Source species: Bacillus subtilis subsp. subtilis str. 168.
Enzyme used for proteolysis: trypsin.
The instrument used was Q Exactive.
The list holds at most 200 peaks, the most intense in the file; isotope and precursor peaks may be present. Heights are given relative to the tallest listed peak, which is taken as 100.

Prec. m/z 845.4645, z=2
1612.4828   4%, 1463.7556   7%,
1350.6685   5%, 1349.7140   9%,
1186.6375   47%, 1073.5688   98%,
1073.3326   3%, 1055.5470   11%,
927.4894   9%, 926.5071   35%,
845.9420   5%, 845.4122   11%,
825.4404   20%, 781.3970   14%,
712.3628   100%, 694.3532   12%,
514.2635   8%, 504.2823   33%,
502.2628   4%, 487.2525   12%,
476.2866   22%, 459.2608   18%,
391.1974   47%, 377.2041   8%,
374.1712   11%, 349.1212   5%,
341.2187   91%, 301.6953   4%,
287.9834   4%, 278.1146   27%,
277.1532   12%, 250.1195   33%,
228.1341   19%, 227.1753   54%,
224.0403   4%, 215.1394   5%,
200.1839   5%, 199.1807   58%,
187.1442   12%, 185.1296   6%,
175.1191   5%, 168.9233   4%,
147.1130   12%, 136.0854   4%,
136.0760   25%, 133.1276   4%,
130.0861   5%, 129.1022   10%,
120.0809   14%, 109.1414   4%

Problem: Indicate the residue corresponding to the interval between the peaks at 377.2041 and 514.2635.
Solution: The two peaks differ by 137.0594; this matches histidine (H), residue mass 137.0589.

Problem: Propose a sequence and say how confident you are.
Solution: LLNYLFTLPTHTEK - confident

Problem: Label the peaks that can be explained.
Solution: 147.1130 (y1 +K), 377.2041 (y3 +TE), 514.2635 (y4 +H), 712.3628 (y6 +PT), 825.4404 (y7 +L), 1073.5688 (y9 +FT), 1186.6375 (y10 +L), 1349.7140 (y11 +Y), 1463.7556 (y12 +N), 227.1753 (b2 +LL), 341.2187 (b3 +N), 504.2823 (b4 +Y), 129.1022 (y1-H2O), 130.0861 (y1-NH3), 694.3532 (y6-H2O), 1055.5470 (y9-H2O), 487.2525 (b4-NH3), 199.1807 (a2), 476.2866 (a4), 187.1442 (internal TL-CO), 215.1394 (internal TL), 228.1341 (internal LN), 250.1195 (internal NY-CO), 277.1532 (internal YL), 278.1146 (internal NY), 391.1974 (internal LNY), 459.2608 (internal FTLP), 120.0809 (Imm-F), 136.0760 (Imm-Y), 200.1839 (a2 isotope)

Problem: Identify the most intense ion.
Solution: m/z 712.3628 is labelled y6, which refers to the last 6 residues (PTHTEK), charge 1+.

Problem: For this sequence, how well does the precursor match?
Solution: Error +0.4 ppm vs. calculated m/z 845.4642.

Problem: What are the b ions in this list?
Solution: b2, b3 and b4.

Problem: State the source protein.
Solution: Uncharacterized protein YydD (yydD, Q45598), residues 174 to 187.